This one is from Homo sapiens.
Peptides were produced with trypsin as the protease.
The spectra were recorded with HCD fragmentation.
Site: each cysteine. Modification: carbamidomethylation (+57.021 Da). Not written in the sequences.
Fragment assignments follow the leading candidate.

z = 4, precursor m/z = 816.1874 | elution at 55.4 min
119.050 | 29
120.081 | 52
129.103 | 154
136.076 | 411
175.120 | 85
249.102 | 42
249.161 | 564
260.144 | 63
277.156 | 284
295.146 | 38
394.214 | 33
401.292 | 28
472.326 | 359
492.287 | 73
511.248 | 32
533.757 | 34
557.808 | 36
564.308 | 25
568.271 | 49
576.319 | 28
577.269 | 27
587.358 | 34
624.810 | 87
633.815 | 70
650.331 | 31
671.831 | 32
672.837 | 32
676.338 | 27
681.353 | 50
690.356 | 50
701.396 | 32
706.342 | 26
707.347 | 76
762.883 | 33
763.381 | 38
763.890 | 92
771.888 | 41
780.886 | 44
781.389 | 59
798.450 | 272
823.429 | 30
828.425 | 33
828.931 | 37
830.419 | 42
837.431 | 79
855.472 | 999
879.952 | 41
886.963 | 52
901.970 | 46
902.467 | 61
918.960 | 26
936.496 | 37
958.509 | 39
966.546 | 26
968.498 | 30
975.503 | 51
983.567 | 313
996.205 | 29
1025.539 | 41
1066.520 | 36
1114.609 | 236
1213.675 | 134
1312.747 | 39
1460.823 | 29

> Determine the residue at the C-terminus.
R = arginine.

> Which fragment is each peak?
175.120 → y1
401.292 → y3
472.326 → y4
587.358 → y5
701.396 → y6
798.450 → y7
855.472 → y8
983.567 → y9
492.287 → y9^2
1114.609 → y10
557.808 → y10^2
1213.675 → y11
1312.747 → y12
277.156 → b2
676.338 → b6
671.831 → b13^2
771.888 → b15^2
828.425 → b16^2
901.970 → b17^2
975.503 → b18^2
966.546 → y9-NH3
762.883 → b15-H2O^2
763.381 → b15-NH3^2
249.161 → a2
260.144 → internal-MK
295.146 → internal-FF
394.214 → internal-FFV
120.081 → imm. F
136.076 → imm. Y
828.931 → b16^2 iso1
902.467 → b17^2 iso1

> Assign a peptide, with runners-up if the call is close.
* IYLNGDGTGRGTHLSLFFVVMKGPNDALLR 99%